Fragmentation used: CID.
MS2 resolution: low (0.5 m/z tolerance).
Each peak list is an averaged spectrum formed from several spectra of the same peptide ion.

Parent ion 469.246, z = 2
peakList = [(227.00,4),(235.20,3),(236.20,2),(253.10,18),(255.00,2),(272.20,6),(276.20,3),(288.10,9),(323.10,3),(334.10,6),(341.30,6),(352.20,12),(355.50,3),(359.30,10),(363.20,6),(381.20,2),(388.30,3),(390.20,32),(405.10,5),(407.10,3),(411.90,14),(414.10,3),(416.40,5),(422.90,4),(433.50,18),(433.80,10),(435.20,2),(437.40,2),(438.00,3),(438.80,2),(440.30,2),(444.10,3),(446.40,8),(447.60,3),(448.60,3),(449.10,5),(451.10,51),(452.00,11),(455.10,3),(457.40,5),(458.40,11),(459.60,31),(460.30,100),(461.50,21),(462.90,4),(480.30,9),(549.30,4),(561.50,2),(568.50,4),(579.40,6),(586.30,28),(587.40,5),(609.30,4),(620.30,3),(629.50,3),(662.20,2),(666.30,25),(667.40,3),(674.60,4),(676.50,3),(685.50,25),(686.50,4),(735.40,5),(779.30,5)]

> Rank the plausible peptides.
DHVQVSPR
Assignment confidence: 99%

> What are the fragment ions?
235.20 is b2-H2O | 253.10 is b2 | 272.20 is y2 | 352.20 is b3 | 359.30 is y3 | 411.90 is y7++ | 440.30 is y4-H2O | 458.40 is y4 | 460.30 is prec-H2O++ | 480.30 is b4 | 579.40 is b5 | 586.30 is y5 | 587.40 is y5 isotope | 666.30 is b6 | 685.50 is y6 | 686.50 is y6 isotope

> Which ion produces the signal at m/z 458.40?
The signal at m/z 458.40 corresponds to y4, namely the last 4 residues (VSPR), charge 1+.

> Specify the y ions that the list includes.
y2, y3, y4, y5, y6 and y7.

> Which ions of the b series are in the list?
b2, b3, b4, b5 and b6.

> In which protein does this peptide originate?
Histone acetyltransferase type B subunit 2 (mis16, O94244), residues 420 to 427.